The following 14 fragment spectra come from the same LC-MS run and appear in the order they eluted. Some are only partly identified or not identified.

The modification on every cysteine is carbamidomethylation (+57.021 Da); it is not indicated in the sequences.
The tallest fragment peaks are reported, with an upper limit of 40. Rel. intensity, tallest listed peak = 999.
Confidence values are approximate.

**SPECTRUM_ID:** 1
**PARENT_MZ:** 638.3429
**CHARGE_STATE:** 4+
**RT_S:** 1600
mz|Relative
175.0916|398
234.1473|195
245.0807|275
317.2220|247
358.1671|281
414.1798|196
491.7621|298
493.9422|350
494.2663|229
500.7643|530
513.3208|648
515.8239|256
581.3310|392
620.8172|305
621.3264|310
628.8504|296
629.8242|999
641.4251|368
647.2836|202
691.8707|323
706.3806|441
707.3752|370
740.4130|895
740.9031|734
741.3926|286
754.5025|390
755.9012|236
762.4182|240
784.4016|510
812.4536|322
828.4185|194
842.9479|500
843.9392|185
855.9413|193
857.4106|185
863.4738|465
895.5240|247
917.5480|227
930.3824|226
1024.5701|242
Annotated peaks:
- y13^2, 691.8707
- y14^2 +P, 740.4130
- y14^3, 493.9422
- y17^2 +SGS, 855.9413
Possible sequences:
#1 QHYVLAGASGSPGEEVAIRPSTAPR (0.60)
#2 none of these (0.40)
Observed mass: 2549.342 Da

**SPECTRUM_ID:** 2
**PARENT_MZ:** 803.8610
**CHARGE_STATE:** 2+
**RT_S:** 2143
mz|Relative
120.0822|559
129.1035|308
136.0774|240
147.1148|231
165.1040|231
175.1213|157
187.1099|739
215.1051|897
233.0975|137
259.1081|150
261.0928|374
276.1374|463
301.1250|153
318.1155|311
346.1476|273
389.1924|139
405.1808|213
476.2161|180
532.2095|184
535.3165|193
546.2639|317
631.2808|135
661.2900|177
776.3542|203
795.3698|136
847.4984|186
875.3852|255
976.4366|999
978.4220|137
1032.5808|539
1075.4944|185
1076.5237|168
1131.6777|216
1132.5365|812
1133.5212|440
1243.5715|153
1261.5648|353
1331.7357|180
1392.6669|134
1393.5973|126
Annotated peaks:
- y1 +K, 147.1148
- y4 +HMM, 546.2639
- y5 +D, 661.2900
- y7 +VD, 875.3852
- y8 +T, 976.4366
- y9 +V, 1075.4944
- y10 +G, 1132.5365
- y11 +E, 1261.5648
- b2 +DV, 215.1051
- b3 +M, 346.1476
- b5 +EG, 532.2095
- b6 +V, 631.2808
- y1-H2O, 129.1035
- y11-H2O, 1243.5715
- a2, 187.1099
- internal-MEG, 318.1155
Possible sequences:
#1 DVMEGVTVDDHMMK (0.99)
Mods: none | Chemical formula: C65H107N17O24S3 | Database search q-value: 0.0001 | Organism: Homo sapiens | Observed mass: 1605.707 Da

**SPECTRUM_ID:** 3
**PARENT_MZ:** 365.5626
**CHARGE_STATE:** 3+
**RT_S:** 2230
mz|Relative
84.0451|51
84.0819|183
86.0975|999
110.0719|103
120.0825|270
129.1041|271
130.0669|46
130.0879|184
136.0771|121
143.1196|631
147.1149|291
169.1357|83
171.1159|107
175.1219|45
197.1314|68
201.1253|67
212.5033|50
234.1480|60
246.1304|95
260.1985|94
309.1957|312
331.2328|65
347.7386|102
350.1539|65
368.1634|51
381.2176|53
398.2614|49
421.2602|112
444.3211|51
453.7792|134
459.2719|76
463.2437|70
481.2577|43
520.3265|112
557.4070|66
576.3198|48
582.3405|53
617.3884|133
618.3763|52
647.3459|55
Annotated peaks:
- y1 +K, 147.1149
- y2 +L, 260.1985
- y3 +A, 331.2328
- y4 +I, 444.3211
- y5 +L, 557.4070
- y6^2 +H, 347.7386
- y7^2 +T, 398.2614
- b2 +GL, 171.1159
- y1-H2O, 129.1041
- y1-NH3, 130.0879
- y8-H2O^2, 453.7792
- a2, 143.1196
- imm E-H2O, 84.0451
- imm K-NH3, 84.0819
- imm L/I, 86.0975
- imm H, 110.0719
Possible sequences:
#1 GLETHLIALK (0.99)
Mods: none | Chemical formula: C50H87N13O14 | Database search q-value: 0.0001 | Organism: Homo sapiens | Observed mass: 1093.666 Da

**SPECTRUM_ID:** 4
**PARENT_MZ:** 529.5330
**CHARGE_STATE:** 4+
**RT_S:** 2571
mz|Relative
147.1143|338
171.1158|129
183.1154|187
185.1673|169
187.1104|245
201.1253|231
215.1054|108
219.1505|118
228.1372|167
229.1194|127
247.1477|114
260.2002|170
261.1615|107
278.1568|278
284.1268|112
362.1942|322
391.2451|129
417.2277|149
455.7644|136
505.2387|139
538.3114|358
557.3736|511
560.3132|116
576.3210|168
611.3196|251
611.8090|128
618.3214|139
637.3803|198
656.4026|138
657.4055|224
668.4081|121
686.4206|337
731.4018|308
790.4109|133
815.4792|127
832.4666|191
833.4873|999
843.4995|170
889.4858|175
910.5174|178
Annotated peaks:
- y1 +K, 147.1143
- y2 +M, 278.1568
- y3 +L, 391.2451
- y4 +F, 538.3114
- y5 +V, 637.3803
- b11^2, 611.3196
- b5-NH3, 576.3210
- b8-NH3, 889.4858
- a2, 185.1673
Possible sequences:
#1 LVHDKELAAEDEQVFLMK (0.90)
Mods: none | Chemical formula: C94H151N23O30S | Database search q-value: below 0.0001 | Organism: Homo sapiens | Observed mass: 2114.103 Da

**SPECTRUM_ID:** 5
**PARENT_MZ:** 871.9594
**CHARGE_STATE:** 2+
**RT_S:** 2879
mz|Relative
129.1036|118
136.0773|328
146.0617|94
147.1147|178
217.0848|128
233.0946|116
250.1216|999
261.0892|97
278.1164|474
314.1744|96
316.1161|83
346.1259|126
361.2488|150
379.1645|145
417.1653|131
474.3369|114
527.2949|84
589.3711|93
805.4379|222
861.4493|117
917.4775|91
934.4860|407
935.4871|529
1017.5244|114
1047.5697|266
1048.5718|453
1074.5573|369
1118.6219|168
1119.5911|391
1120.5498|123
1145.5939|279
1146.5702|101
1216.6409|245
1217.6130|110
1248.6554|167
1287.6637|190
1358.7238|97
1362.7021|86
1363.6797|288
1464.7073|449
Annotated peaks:
- y7, 861.4493
- y9 +GV, 1017.5244
- y10 +G, 1074.5573
- y11 +A, 1145.5939
- y12 +A, 1216.6409
- y13 +A, 1287.6637
- y14 +A, 1358.7238
- b3 +ELA, 314.1744
- b6 +AAA, 527.2949
Possible sequences:
#1 ELAAAAAAGGVSEEELVR (0.90)
Mods: none | Chemical formula: C73H123N21O28 | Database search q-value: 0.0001 | Organism: Homo sapiens | Observed mass: 1741.904 Da
Apparently also in the isolation window: NYTDEAIETDDLTIK (2+), giving y1 147.1147, b2 278.1164, y3 361.2488, b3 379.1645, y4 474.3369, y7 805.4379, y8 934.4860, y9 1047.5697

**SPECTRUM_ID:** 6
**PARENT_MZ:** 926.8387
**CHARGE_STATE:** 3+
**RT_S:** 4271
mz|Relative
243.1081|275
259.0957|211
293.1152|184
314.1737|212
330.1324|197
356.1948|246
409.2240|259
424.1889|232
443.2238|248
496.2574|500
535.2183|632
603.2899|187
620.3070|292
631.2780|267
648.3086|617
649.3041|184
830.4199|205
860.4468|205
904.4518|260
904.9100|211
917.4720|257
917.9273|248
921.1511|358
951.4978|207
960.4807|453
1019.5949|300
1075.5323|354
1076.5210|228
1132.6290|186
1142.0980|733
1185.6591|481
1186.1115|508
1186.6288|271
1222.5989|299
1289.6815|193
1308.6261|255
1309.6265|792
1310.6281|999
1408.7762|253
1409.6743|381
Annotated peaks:
- y21^2, 1142.0980
- y24^2 +AHS, 1289.6815
- b4, 409.2240
- b5 +S, 496.2574
- b23^2, 1186.6288
- b9-H2O, 860.4468
- prec-NH3^3, 921.1511
Possible sequences:
#1 TVAHSPTALISGGTDTHLVFRPLMEK (0.60)
#2 none of these (0.40)
Observed mass: 2777.494 Da

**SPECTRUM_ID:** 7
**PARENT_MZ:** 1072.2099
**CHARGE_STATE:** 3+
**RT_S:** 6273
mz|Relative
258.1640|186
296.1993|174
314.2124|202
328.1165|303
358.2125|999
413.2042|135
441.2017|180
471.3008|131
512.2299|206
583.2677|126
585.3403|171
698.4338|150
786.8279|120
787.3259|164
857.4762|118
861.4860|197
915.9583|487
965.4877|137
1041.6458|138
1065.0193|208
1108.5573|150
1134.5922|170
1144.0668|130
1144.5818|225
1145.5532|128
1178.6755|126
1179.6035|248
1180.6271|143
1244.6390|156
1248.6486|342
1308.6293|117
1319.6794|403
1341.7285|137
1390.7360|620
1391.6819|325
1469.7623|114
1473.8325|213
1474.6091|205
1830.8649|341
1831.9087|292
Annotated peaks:
- y7, 857.4762
- y10 +HAL, 1178.6755
- y11 +Y, 1341.7285
- y12 +Q, 1469.7623
- y19^2, 1108.5573
- y20^2 +A, 1144.0668
- y21^2 +A, 1179.6035
- a2, 258.1640
Possible sequences:
#1 WVNEAQEAASSDNIMVQYHALGLLYHVR (0.60)
#2 none of these (0.40)
Observed mass: 3213.608 Da

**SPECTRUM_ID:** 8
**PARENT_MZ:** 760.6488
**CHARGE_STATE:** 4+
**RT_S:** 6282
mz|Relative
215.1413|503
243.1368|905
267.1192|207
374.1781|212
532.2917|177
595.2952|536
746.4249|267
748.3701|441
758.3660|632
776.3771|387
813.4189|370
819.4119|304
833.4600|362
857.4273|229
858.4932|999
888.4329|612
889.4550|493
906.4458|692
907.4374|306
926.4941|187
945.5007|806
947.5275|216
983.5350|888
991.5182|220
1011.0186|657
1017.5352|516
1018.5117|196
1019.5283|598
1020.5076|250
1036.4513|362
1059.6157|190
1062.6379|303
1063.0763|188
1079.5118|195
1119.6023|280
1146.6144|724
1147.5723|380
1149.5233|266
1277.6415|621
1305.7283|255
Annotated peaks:
- y12, 1305.7283
- y17^2, 945.5007
- y18^2 +M, 1011.0186
- y21^2 +ASI, 1146.6144
- b4, 532.2917
- b6 +SE, 748.3701
- b7 +A, 819.4119
- b8 +S, 906.4458
- b9 +I, 1019.5283
- b19^2, 1079.5118
- y4-NH3^2, 215.1413
- b8-H2O, 888.4329
- b11-H2O^2, 595.2952
- b16-H2O^2, 907.4374
- internal-LE, 243.1368
Possible sequences:
#1 RDFLSEASIMGQFDHPNVIHLEGVVTK (0.90)
Mods: none | Chemical formula: C135H211N37O41S | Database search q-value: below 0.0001 | Organism: Homo sapiens | Observed mass: 3038.566 Da

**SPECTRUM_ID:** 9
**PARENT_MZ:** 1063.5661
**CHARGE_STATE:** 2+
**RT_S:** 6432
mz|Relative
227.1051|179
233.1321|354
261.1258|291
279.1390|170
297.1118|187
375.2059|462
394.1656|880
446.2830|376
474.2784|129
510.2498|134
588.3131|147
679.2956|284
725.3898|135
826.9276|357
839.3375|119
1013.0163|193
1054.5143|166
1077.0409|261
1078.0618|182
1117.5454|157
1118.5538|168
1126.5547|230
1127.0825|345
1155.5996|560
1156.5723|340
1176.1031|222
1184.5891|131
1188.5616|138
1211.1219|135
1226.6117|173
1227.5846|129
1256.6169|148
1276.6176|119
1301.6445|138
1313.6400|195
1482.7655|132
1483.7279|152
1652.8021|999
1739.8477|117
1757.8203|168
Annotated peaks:
- y6, 725.3898
- y10, 1155.5996
- y11 +A, 1226.6117
- y12 +S, 1313.6400
- y15 +PEL, 1652.8021
- y15^2, 826.9276
- b4, 375.2059
- b5 +V, 474.2784
Possible sequences:
#1 GLFGVPELSAPEGFHIAQEK (0.90)
Mods: none | Chemical formula: C98H148N24O29 | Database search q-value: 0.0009 | Organism: Homo sapiens | Observed mass: 2125.118 Da

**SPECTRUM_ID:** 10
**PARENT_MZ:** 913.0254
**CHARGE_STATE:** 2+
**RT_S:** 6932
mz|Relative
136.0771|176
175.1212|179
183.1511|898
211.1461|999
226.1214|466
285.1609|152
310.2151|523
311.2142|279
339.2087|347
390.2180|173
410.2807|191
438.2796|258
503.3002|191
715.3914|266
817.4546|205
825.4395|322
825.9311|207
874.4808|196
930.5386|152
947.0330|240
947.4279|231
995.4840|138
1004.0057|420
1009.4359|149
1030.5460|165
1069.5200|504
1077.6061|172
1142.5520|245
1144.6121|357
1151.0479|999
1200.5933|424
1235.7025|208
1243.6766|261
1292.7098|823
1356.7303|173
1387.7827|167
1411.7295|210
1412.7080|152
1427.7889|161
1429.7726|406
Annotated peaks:
- y1 +R, 175.1212
- y8, 874.4808
- y10 +GV, 1030.5460
- y11 +N, 1144.6121
- y12 +V, 1243.6766
- y13 +L, 1356.7303
- y14 +A, 1427.7889
- b3 +GLN, 285.1609
- b12-H2O, 1077.6061
Possible sequences:
#1 GLNIALVNGVSGELIEAR (0.90)
Mods: none | Chemical formula: C79H137N23O26 | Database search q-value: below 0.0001 | Organism: Homo sapiens | Observed mass: 1824.036 Da

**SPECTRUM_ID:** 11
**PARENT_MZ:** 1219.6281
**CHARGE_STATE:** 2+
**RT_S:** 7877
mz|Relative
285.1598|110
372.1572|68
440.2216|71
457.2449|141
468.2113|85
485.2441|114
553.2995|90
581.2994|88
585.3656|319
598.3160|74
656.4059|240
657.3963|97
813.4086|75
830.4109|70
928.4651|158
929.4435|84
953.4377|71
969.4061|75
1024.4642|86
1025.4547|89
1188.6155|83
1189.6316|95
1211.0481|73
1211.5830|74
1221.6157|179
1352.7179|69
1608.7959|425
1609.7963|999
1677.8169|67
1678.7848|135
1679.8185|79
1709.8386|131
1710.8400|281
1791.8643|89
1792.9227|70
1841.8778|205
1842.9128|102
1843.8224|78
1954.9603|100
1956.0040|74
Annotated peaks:
- y5, 585.3656
- y6 +A, 656.4059
- y14, 1608.7959
- y15 +T, 1709.8386
- b4, 372.1572
- b5 +L, 485.2441
- b6 +L, 598.3160
- b8 +MT, 830.4109
- b5-NH3, 468.2113
- b6-NH3, 581.2994
- a5, 457.2449
- internal-NGL, 285.1598
Possible sequences:
#1 AENGLLMTPCYTANFVAPEVLK (0.90)
Mods: only the fixed ones | Chemical formula: C109H172N26O33S2 | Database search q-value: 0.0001 | Observed mass: 2437.242 Da

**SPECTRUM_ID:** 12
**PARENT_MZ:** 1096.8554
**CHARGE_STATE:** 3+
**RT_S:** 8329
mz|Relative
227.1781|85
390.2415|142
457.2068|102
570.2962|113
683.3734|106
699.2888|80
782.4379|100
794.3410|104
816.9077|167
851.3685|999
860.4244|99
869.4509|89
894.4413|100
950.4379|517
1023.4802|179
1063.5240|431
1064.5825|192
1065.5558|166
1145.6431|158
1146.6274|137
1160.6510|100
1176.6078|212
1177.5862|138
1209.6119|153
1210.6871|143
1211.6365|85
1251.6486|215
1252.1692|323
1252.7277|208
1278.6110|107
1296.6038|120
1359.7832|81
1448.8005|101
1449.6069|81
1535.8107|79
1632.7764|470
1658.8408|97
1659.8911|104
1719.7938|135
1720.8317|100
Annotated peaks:
- y4, 390.2415
- y7 +CED, 794.3410
- y8 +G, 851.3685
- y9 +V, 950.4379
- y10 +L, 1063.5240
- y11 +L, 1176.6078
- y16^2, 816.9077
- y17^2 +S, 860.4244
- b6, 699.2888
- b10, 1023.4802
- b12 +WS, 1296.6038
- internal-LL, 227.1781
- internal-PSGSQ, 457.2068
- internal-PSGSQL, 570.2962
Possible sequences:
#1 YAMDAFGGPIWSMAASPSGSQLLVGCEDGSVK (0.90)
Mods: only the fixed ones | Chemical formula: C143H218N36O47S3 | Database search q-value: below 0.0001 | Organism: Homo sapiens | Observed mass: 3287.544 Da

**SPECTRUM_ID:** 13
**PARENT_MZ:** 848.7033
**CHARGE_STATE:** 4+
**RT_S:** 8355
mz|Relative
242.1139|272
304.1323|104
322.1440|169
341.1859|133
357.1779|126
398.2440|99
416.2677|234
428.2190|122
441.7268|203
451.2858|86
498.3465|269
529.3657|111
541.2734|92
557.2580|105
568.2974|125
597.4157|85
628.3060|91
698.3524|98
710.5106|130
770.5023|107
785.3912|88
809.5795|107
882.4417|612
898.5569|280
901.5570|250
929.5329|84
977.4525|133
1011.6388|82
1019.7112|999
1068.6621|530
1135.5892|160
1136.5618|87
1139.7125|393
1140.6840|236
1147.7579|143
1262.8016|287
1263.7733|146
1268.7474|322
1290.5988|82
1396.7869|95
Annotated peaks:
- y8, 901.5570
- y8^2, 451.2858
- b11, 1290.5988
Possible sequences:
#1 RFEETGQELAELLEEEKLSCVPVLIFANK (0.60)
#2 none of these (0.40)
Observed mass: 3390.784 Da

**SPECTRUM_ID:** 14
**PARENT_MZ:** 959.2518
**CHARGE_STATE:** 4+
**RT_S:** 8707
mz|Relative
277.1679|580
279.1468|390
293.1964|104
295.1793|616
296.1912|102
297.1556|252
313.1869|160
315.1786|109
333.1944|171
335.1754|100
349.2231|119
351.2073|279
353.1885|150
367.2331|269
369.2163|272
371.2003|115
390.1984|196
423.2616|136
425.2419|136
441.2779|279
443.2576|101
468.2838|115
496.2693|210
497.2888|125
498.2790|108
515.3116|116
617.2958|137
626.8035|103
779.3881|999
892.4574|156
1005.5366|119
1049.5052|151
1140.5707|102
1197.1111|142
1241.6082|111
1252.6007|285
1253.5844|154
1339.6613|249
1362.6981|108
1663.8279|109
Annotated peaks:
- y4, 496.2693
- y7 +PAD, 779.3881
- y7^2, 390.1984
- y8 +I, 892.4574
- y9 +L, 1005.5366
- y18^2, 1049.5052
- y21^2 +PVV, 1197.1111
- b11, 1241.6082
- b5-H2O, 498.2790
- internal-GTPL, 369.2163
Possible sequences:
#1 FGTPLFSVYDNLSPVVTTWQNFDSLLIPADHPSR (0.60)
#2 none of these (0.40)
Observed mass: 3832.978 Da

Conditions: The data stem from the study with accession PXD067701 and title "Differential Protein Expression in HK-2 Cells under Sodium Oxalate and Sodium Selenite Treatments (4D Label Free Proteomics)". This sample is of Homo sapiens origin. Sample details: strain: HK-2; material: cells. The protease used was trypsin. Recorded with HCD fragmentation (instrument: Q Exactive).